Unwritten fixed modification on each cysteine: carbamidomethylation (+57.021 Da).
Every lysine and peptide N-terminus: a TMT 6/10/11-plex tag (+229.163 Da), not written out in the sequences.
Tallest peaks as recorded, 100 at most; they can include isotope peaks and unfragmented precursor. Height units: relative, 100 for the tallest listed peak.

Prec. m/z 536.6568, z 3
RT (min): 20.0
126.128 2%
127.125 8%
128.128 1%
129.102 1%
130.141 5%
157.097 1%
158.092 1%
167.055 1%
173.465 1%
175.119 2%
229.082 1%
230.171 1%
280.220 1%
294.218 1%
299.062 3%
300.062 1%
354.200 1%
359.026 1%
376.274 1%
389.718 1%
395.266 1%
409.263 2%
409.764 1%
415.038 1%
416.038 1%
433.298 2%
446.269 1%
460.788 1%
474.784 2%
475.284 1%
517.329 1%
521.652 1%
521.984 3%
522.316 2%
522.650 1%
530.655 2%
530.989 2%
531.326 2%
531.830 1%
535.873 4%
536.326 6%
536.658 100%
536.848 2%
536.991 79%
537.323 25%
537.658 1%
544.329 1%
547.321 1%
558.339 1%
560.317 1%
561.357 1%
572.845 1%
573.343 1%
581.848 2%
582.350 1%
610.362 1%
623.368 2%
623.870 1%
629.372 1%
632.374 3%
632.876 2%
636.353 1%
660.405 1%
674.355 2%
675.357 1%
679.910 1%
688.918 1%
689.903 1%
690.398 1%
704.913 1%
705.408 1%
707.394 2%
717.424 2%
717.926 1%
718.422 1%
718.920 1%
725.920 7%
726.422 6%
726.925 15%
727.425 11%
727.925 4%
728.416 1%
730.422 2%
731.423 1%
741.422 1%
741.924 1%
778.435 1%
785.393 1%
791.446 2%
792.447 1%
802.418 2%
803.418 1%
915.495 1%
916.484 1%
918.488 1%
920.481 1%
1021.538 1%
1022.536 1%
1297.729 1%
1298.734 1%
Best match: KTEMLTTLGR (99%)
Elemental formula: C64[13C]8H128N16[15N]2O20S
Backbone bonds with an ion: 9 of 9
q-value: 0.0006
Precursor neutral mass: 1606.949 Da
Fragment annotation: 126.128: reporter ion; 127.125: reporter ion; 128.128: reporter ion; 130.141: reporter ion; 158.092: y(1)-NH3; 175.119: y(1); 230.171: intact tag; 294.218: b(1)++; 409.263: b(3)++; 409.764: b(3)++ iso1; 446.269: y(4); 474.784: b(4)++; 475.284: b(4)++ iso1; 530.655: parent-H2O+++; 530.989: parent-H2O+++ iso1; 531.326: b(5)++; 531.830: b(5)++ iso1; 536.658: parent+++; 536.991: parent+++ iso1; 537.323: parent+++ iso2; 537.658: parent+++ iso3; 547.321: y(5); 572.845: b(6)-H2O++; 573.343: b(6)-H2O++ iso1; 581.848: b(6)++; 582.350: b(6)++ iso1; 623.368: b(7)-H2O++; 623.870: b(7)-H2O++ iso1; 632.374: b(7)++; 632.876: b(7)++ iso1; 660.405: y(6); 679.910: b(8)-H2O++; 688.918: b(8)++; 717.424: b(9)++; 717.926: b(9)++ iso1; 718.422: b(9)++ iso2; 718.920: b(9)++ iso3; 791.446: y(7); 792.447: y(7) iso1; 920.481: y(8); 1021.538: y(9); 1022.536: y(9) iso1

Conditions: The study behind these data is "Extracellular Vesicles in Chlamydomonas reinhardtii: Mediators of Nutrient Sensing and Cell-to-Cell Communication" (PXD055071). Derived from Chlamydomonas reinhardtii. Sample details: material: extracellular vesicles from culture medium. Enzymatic digestion was performed using trypsin. MS2 spectra: HCD, acquired on Orbitrap Fusion.